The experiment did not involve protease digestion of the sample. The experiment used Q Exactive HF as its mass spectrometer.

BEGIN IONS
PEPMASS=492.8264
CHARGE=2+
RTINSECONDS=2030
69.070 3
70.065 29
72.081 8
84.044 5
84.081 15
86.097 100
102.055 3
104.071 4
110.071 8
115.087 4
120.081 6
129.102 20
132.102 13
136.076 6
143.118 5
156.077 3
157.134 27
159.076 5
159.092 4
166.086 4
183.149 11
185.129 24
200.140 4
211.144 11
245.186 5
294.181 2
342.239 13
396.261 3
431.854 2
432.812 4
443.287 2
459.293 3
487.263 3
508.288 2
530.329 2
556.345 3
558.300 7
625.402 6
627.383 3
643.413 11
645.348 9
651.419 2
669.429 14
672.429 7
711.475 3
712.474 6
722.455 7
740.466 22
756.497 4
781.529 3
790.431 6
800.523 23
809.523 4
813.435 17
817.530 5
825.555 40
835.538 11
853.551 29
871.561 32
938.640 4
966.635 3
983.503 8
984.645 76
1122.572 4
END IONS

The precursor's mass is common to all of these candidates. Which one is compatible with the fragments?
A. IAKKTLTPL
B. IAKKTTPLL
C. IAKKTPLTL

B

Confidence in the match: 99%
Labelled peaks:
immonium L/I 86.097
p 984.645
a8 825.555
y8 871.561
immonium P 70.065
b8 853.551
a2 157.134
b2 185.129
y7 800.523
b7 740.466
immonium K-NH3 84.081
y1 132.102
y3 342.239
b8-H2O 835.538
PL internal 211.144
PL-CO internal 183.149
b6 643.413
y6 672.429
b7-H2O 722.455
a7 712.474
b6-H2O 625.402
y2 245.186
AK internal 200.140
KKTT internal 459.293
y4 443.287